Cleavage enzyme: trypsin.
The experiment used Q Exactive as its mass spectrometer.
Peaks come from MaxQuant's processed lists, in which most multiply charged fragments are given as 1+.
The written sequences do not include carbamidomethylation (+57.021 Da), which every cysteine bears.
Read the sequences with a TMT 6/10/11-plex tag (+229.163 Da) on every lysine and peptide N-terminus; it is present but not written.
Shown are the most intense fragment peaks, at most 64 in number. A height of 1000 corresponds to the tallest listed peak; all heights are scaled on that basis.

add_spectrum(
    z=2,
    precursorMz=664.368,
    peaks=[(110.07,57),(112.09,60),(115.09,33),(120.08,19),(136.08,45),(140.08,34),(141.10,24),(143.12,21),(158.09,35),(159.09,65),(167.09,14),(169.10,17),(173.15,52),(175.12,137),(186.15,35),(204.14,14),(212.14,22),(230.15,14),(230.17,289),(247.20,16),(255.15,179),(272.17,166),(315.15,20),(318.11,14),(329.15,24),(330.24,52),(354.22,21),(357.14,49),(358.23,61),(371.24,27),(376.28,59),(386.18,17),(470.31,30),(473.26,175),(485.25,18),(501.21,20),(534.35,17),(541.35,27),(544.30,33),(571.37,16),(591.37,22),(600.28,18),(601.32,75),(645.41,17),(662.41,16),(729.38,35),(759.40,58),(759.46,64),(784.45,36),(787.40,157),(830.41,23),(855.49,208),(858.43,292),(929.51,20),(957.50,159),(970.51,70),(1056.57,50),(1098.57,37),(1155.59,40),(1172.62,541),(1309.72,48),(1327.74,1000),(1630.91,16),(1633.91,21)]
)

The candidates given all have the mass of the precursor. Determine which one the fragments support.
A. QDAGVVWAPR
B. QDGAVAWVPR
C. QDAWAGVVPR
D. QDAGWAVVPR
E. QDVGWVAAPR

QDAGWAVVPR, labeled D. Matched b and y ions by option: 10 for A, 10 for B, 13 for C, 16 for D and 7 for E.

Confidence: firm
Ions assigned: y1 = 175.12; y2 = 272.17; y3 = 371.24; y4 = 470.31; y5 = 541.35; y7 = 784.45; y8 = 855.49; y9 = 970.51; b1 = 358.23; b2 = 473.26; b3 = 544.30; b4 = 601.32; b5 = 787.40; b6 = 858.43; b7 = 957.50; b8 = 1056.57; y1-NH3 = 158.09; y2-NH3 = 255.15; y3-NH3 = 354.22; a1 = 330.24; a5 = 759.40; a7 = 929.51; precursor = 1327.74; int(AGW) = 315.15; int(AGWA) = 386.18; imm(R-NH3) = 112.09; imm(W) = 159.09; whole tag = 230.17